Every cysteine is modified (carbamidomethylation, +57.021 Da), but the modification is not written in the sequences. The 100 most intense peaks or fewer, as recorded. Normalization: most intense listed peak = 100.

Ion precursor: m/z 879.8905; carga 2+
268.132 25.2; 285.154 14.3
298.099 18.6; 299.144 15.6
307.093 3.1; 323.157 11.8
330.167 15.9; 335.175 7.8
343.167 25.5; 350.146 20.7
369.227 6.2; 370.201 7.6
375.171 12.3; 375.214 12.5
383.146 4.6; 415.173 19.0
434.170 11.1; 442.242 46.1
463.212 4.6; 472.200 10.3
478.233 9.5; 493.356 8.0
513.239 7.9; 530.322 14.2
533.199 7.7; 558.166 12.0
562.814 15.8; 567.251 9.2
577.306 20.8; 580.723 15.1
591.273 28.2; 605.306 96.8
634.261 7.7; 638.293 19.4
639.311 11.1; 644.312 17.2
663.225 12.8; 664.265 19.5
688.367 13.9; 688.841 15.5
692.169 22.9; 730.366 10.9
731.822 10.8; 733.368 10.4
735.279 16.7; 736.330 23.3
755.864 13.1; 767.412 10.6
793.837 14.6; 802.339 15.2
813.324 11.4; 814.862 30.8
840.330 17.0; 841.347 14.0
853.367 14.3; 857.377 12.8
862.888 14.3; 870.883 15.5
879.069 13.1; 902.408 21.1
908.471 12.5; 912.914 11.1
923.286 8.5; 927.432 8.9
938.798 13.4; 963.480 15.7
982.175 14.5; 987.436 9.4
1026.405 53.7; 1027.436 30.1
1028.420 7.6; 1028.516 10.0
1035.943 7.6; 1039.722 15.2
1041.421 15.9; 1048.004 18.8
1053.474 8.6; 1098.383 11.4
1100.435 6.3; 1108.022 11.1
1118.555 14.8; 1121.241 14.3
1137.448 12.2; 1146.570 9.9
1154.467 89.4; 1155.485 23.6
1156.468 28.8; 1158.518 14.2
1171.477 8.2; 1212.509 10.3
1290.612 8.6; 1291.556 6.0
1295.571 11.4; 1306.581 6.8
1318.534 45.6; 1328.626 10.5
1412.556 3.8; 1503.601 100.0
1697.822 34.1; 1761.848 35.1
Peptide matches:
1) M(ox)VSIASTCCQLSEEK (60%)
Assignments: 733.368 (y6), 605.306 (b6), 1026.405 (b9), 1154.467 (b10), 1137.448 (b10-NH3), 870.883 (parent-H2O++)

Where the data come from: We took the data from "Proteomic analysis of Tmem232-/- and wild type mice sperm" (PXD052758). Sample from Mus musculus. Sample conditions: material: sperm from caudal epididymis; time: 8 weeks old; multiplexed genotypes: Tmem232 knockout and wild type. The protein sample was treated with trypsin for digestion. The instrument was timsTOF Pro. The software merged each recognised isotope cluster into one peak at charge 1.